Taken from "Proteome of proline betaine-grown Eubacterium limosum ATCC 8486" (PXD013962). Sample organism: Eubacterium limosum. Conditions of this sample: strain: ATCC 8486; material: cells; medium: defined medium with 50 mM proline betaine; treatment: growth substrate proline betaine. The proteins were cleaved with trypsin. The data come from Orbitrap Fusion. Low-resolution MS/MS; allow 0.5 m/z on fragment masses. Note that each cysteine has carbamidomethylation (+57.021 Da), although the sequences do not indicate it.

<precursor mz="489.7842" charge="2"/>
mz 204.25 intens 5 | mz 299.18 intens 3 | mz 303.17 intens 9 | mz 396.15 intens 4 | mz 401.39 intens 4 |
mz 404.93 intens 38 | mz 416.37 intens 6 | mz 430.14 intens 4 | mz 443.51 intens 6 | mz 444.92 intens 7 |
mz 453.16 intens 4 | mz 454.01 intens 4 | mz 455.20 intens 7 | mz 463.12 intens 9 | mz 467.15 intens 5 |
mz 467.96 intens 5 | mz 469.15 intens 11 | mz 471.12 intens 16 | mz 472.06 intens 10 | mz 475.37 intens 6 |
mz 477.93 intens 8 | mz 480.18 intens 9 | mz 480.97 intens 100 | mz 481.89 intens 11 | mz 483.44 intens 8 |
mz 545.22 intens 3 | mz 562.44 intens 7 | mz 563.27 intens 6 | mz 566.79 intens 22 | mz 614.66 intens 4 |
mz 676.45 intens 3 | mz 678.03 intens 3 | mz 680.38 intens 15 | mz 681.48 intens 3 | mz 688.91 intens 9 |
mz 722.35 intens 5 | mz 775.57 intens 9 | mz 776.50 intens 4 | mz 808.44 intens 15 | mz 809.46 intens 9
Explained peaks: 204.25 = y(2) +GK, 303.17 = y(3) +V, 416.37 = y(4) +L, 680.38 = y(6) +TY, 808.44 = y(7) +Q, 404.93 = y(7)++, 299.18 = b(3) +GLQ, 563.27 = b(5) +TY, 676.45 = b(6) +L, 775.57 = b(7) +V, 545.22 = b(5)-H2O, 480.97 = precursor-H2O++, 681.48 = y(6) iso1, 776.50 = b(7) iso1, 809.46 = y(7) iso1
Interpretation: GLQTYLVGK, probability 0.99
Modifications: none | Precursor error: -0.7 ppm | Explained intensity: 55% | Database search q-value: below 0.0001 | Neutral mass: 977.554 Da